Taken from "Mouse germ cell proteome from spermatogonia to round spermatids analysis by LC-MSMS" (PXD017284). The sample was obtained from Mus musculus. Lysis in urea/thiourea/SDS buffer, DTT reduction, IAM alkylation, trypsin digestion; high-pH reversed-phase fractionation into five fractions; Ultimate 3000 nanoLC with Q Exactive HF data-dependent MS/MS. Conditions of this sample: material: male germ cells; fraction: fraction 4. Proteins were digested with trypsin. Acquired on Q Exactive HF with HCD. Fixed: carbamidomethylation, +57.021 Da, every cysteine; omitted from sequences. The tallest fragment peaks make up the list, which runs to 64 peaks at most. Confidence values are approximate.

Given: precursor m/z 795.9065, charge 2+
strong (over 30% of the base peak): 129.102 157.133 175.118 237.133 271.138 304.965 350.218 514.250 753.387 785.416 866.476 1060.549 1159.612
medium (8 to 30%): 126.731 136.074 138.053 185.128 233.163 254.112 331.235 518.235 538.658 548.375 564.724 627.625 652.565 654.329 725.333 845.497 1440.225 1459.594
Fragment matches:
y1+ +R	175.118
y6+	654.329
y7+ +V	753.387
y8+ +L	866.476
y10+ +GH	1060.549
y11+ +V	1159.612
b2+ +AI	185.128
b7+	725.333
a2+	157.133
int. HLV	350.218
Top candidate: AISCVGHLVGHLGDR
ID confidence: 99%
Could also be: none found
Theoretical neutral mass: 1589.8096 Da
Protein match: Cullin-associated NEDD8-dissociated protein 2 (Cand2, Q6ZQ73)
Taxon: Mus musculus
Observed mass: 1589.798 Da
Residues the ladder does not order: A1-I2, S3-C4, G6-H7, G10-D14